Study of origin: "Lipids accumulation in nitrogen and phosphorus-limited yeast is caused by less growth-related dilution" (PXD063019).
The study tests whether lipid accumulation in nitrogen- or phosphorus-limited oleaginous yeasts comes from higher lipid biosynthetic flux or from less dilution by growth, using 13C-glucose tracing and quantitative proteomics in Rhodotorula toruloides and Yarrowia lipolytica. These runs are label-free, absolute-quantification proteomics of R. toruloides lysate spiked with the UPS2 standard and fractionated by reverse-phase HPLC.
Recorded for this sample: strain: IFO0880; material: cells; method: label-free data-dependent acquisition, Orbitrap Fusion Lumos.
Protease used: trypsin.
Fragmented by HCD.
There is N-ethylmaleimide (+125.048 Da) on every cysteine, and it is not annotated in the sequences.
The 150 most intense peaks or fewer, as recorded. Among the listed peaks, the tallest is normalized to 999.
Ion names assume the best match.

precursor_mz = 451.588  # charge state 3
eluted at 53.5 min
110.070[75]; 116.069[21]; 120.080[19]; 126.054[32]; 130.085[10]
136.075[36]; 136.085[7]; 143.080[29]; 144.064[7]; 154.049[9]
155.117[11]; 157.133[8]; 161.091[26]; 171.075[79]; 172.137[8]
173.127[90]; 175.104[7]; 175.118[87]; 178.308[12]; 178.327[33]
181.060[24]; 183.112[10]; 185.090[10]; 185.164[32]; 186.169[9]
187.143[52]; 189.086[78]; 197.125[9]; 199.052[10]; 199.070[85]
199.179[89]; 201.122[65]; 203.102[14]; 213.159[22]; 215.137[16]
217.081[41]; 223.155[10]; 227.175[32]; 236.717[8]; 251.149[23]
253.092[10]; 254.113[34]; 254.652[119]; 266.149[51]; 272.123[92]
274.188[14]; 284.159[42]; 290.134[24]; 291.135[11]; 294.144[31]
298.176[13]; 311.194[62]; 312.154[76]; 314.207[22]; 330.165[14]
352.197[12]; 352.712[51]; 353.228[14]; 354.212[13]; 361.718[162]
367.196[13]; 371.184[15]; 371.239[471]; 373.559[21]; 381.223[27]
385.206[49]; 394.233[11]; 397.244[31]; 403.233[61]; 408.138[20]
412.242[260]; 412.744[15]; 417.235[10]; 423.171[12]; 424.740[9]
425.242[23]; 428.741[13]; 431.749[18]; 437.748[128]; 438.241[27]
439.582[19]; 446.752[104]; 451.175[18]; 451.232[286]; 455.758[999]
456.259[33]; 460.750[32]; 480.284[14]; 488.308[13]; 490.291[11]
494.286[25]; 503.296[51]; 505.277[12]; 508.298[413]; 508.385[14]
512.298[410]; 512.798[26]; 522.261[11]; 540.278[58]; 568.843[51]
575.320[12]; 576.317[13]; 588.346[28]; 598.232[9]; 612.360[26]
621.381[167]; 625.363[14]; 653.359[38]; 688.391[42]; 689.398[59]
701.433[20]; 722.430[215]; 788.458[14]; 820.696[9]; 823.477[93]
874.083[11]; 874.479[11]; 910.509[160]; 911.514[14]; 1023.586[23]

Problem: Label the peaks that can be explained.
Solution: [(175.118, "y1 +R"), (274.188, "y2 +V"), (371.239, "y3 +P"), (508.298, "y4 +H"), (254.652, "y4(2+)"), (621.381, "y5 +L"), (311.194, "y5(2+)"), (722.430, "y6 +T"), (361.718, "y6(2+)"), (823.477, "y7 +T"), (412.242, "y7(2+)"), (910.509, "y8 +S"), (455.758, "y8(2+)"), (1023.586, "y9 +L"), (512.298, "y9(2+)"), (568.843, "y10(2+) +L"), (612.360, "y11(2+) +S"), (217.081, "b2 +ES"), (330.165, "b3 +L"), (353.228, "y3-18"), (354.212, "y3-17"), (490.291, "y4-18"), (352.712, "y6-18(2+)"), (403.233, "y7-18(2+)"), (446.752, "y8-18(2+)"), (503.296, "y9-18(2+)"), (199.070, "b2-18"), (312.154, "b3-18"), (425.242, "b4-18"), (189.086, "a2"), (173.127, "int SL-28"), (183.112, "int SL-18"), (185.090, "int TT-18"), (187.143, "int TL-28"), (199.179, "int LL-28"), (201.122, "int SL"), (203.102, "int TT"), (215.137, "int TL"), (223.155, "int LH-28"), (227.175, "int LL"), (251.149, "int LH"), (272.123, "int STT-18"), (290.134, "int STT"), (314.207, "int SLL"), (352.197, "int TLH"), (110.070, "immonium H"), (291.135, "int STT+i"), (412.744, "y7(2+)+i"), (456.259, "y8(2+)+i"), (512.798, "y9(2+)+i"), (911.514, "y8+i")]

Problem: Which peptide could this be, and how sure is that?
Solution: ESLLSTTLHPVR (firm)

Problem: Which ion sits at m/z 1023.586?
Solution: You are looking at y9 at m/z 1023.586, which corresponds to the last 9 residues (LSTTLHPVR), charge 1+.

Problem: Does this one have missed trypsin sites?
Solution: Missed cleavages: none.

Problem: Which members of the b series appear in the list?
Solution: b2 and b3.

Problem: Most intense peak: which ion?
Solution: The ion observed at m/z 455.758 is y8(2+). It represents the last 8 residues (STTLHPVR), charge 2+.